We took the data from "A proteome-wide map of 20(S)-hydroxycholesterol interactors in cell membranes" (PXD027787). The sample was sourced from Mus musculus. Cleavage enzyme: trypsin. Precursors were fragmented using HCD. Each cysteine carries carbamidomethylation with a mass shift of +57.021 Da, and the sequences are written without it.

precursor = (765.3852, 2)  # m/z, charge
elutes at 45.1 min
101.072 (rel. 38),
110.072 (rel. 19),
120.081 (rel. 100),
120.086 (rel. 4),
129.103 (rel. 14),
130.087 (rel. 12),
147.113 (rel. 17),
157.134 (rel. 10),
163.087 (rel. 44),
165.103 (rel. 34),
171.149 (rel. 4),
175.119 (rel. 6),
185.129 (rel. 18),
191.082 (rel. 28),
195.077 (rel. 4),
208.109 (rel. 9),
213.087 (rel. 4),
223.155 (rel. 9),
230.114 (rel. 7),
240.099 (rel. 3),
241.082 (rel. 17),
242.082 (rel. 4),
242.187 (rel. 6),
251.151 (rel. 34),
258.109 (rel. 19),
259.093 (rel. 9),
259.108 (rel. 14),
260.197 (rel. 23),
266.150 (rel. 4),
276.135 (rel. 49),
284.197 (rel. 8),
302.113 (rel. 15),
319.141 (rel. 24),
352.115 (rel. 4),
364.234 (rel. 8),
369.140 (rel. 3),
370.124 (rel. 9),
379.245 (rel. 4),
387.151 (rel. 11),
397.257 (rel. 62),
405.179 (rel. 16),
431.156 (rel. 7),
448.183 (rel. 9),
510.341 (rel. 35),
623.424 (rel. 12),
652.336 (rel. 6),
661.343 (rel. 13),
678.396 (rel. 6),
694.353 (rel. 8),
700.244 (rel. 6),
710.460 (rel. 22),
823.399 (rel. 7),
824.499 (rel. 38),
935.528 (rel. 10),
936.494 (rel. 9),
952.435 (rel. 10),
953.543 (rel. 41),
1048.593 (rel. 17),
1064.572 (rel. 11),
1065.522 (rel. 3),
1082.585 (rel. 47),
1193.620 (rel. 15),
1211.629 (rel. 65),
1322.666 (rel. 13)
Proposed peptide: [Carbamyl]-FQEEENSLLHLK (confidence 85%)
Modifications: carbamylation on the N-terminus | Chemical formula: C67H104N18O23 | Share of listed intensity explained: 76% | Backbone bonds with an ion: 11 of 11 | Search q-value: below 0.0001 | Protein: Serum paraoxonase/arylesterase 2 (Pon2, Q62086) | Position in protein: 145-156 | Residues whose order the peaks leave open: none
Peak assignments: 101.072 = Q immonium, 110.072 = H immonium, 120.081 = F immonium, 129.103 = y_1-H2O, 130.087 = y_1-NH3, 147.113 = y_1, 163.087 = a_1, 191.082 = b_1, 223.155 = internal LH-CO, 230.114 = internal QE-CO, 240.099 = internal QE-H2O, 241.082 = internal EE-H2O, 242.187 = y_2-H2O, 251.151 = internal LH, 258.109 = internal QE, 259.093 = internal EE, 260.197 = y_2, 302.113 = b_2-NH3, 319.141 = b_2, 364.234 = internal LLH, 369.140 = internal QEE-H2O, 379.245 = y_3-H2O, 387.151 = internal QEE, 397.257 = y_3, 431.156 = b_3-NH3, 448.183 = b_3, 510.341 = y_4, 623.424 = y_5, 661.343 = y_11-H2O^2+, 710.460 = y_6, 824.499 = y_7, 935.528 = y_8-H2O, 953.543 = y_8, 1064.572 = y_9-H2O, 1082.585 = y_9, 1193.620 = y_10-H2O, 1211.629 = y_10, 1322.666 = y_11-NH3